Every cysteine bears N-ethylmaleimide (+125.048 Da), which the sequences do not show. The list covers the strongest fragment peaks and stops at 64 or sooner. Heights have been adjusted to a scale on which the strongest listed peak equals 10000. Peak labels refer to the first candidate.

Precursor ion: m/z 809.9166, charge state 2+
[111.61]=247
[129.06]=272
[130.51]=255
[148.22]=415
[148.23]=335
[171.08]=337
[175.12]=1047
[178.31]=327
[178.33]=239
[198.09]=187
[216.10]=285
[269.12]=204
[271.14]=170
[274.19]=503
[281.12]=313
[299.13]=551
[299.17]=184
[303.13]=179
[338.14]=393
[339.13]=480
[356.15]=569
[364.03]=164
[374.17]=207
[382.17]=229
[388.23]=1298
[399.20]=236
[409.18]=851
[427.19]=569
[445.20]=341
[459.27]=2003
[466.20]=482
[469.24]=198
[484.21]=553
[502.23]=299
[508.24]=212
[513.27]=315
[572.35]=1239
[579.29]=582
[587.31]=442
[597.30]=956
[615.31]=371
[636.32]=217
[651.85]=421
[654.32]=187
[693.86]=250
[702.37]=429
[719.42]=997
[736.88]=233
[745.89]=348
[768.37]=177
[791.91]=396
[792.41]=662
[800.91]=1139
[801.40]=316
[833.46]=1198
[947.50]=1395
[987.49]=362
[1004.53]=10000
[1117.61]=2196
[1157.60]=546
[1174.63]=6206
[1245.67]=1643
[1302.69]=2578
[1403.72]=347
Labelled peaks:
175.12: y1
274.19: y2
388.23: y3
459.27: y4
572.35: y5
719.42: y6
833.46: y7
947.50: y8
1004.53: y9
1117.61: y10
1174.63: y11
1245.67: y12
1302.69: y13
651.85: y13^2+
1403.72: y14
702.37: y14^2+
745.89: y15^2+
129.06: b2
216.10: b3
374.17: b5
445.20: b6
502.23: b7
615.31: b8
987.49: y9-NH3
1157.60: y11-NH3
693.86: y14-NH3^2+
736.88: y15-H2O^2+
198.09: b3-H2O
299.13: b4-H2O
356.15: b5-H2O
427.19: b6-H2O
484.21: b7-H2O
597.30: b8-H2O
654.32: b9-H2O
768.37: b10-H2O
587.31: a8
800.91: precursor-H2O^2+
801.40: precursor-NH3^2+
299.17: int LAN
399.20: int LGNN
Peptide candidates:
#1 GASTGAGLGNNFLANVR 99%
PTMs: none
Precursor error: -2.3 ppm
Matched intensity: 84%
Backbone bonds with an ion: 15 of 16

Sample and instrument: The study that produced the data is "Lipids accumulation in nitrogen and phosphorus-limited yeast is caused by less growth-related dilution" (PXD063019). The study covers Yarrowia lipolytica and Rhodotorula toruloides. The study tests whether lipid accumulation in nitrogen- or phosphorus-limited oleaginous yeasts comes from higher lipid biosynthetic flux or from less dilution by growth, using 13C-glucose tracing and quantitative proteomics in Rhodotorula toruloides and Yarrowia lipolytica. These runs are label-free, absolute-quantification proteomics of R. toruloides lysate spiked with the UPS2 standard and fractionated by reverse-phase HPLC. Recorded for this sample: strain: IFO0880; material: cells; method: label-free data-dependent acquisition, Orbitrap Fusion Lumos. Protein cleavage by trypsin. Note that fragmentation was by HCD.